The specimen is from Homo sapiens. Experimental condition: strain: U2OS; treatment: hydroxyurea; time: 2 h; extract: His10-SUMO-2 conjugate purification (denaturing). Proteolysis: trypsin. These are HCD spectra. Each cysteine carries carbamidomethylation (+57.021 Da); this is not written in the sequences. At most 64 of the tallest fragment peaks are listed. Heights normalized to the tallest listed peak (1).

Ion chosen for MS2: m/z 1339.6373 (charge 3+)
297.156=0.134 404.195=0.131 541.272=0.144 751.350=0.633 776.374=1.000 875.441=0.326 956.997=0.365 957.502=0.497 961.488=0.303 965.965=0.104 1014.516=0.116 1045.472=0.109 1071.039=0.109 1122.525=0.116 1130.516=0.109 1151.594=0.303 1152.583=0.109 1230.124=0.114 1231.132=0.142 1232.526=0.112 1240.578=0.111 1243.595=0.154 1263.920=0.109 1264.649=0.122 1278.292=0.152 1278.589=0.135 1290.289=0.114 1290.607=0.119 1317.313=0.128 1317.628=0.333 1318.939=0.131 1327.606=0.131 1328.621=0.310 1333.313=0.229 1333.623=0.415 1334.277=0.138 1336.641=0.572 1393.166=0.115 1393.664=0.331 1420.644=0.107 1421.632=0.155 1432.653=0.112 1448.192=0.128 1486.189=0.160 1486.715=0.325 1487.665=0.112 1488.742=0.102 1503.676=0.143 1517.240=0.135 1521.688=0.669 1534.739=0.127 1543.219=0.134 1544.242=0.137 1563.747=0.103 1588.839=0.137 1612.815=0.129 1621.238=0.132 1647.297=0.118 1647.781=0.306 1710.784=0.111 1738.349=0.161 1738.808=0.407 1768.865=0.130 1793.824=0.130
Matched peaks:
mz,ion
404.195,y3 +CPK
776.374,y6 +PFQ
875.441,y7 +V
1151.594,y9 +YI
1264.649,y10 +I
1488.742,y12 +HS
956.997,y16++
1071.039,y18++ +NN
1243.595,y21++ +SEE
1336.641,y23++ +GE
1393.166,y24++ +I
1486.189,y26++ +GE
1543.219,y27++ +N
541.272,b5
1045.472,b10
1534.739,y27-NH3++
1793.824,y32-NH3++
1327.606,b13-NH3
1333.313,precursor-H2O+++
1333.623,precursor-NH3+++
957.502,y16++ 13C
1393.664,y24++ 13C
Match: LNANQGGFENGEIGESEENNPLDVHSIYIVPFQCPK picked at isotope +1
Conf.: leaning, 65%
Alternative assignments: LNANQGGFEN(+0.98)GEIGESEENNPLDVHSIYIVPFQCPK, doubtful, 25%
Protein match: Zinc finger protein 770 (ZNF770, Q6IQ21) | Protein's organism: Homo sapiens | Measured neutral mass: 4015.890 Da (M+1 peak)